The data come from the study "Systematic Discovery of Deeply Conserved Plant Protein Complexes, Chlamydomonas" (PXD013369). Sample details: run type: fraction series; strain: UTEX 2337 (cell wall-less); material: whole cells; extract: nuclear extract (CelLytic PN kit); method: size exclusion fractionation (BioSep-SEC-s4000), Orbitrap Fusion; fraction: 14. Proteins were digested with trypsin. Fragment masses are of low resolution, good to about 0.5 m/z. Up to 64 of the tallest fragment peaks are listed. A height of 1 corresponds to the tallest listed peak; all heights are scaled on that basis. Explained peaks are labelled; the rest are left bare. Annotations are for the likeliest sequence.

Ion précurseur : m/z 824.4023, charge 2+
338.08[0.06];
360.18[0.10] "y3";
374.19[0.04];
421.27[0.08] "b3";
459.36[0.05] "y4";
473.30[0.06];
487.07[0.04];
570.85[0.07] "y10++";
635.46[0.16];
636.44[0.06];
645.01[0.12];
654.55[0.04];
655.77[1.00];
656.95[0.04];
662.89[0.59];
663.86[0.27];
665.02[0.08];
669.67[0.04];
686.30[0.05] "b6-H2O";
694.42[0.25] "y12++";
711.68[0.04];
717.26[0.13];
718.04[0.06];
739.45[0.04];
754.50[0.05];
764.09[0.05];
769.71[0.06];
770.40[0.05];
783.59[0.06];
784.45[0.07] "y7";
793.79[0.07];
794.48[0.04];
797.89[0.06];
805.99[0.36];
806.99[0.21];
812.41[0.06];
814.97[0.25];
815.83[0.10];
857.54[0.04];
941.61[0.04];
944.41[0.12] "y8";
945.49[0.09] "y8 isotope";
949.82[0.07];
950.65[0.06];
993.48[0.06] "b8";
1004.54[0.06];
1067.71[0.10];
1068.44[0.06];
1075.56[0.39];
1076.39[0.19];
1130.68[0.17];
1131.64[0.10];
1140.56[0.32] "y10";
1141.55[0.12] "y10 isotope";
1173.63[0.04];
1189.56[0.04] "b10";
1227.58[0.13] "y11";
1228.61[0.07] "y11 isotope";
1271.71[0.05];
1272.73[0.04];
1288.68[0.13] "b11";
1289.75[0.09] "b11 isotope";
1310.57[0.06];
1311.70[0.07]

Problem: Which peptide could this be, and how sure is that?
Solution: FLC(cam)SPVC(cam)EPVVANR (prob. 99%)

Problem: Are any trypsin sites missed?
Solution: Zero missed sites.